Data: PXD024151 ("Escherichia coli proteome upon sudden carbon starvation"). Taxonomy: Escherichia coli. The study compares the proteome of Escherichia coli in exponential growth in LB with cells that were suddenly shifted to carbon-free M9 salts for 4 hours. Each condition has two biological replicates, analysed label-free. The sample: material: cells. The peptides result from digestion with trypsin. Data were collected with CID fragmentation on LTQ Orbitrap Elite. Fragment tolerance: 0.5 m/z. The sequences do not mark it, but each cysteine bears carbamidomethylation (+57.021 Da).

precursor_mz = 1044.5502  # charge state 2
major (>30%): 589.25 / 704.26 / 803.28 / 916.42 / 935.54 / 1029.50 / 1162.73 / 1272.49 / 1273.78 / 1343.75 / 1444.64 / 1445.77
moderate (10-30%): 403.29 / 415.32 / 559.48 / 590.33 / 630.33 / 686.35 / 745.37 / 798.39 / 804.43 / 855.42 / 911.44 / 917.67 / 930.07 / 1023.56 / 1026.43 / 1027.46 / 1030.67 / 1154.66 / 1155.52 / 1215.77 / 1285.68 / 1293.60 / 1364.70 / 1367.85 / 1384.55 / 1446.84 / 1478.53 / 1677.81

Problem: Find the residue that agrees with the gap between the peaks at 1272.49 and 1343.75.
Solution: Measured gap 71.26 versus residue mass 71.04: a match to alanine (A).

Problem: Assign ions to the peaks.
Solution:
403.29 → y3+ +NNR
589.25 → y5+ +SV
704.26 → y6+ +D
803.28 → y7+ +V
916.42 → y8+ +L
1029.50 → y9+ +L
1215.77 → y11+ +SV
1272.49 → y12+ +G
1343.75 → y13+ +A
1444.64 → y14+ +T
745.37 → b8+
1285.68 → b14+
1384.55 → b15+ +V
686.35 → y6-H2O+
798.39 → b9-H2O+
855.42 → b10-H2O+
1154.66 → b13-H2O+
590.33 → y5+ isotope
804.43 → y7+ isotope
1030.67 → y9+ isotope
1445.77 → y14+ isotope

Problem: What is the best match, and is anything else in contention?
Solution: MLGADGVTAGSVLLVDSVNNR (99%)

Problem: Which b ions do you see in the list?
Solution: b8, b14 and b15.

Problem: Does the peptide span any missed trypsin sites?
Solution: No.

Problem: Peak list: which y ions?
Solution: y3, y5, y6, y7, y8, y9, y11, y12, y13 and y14.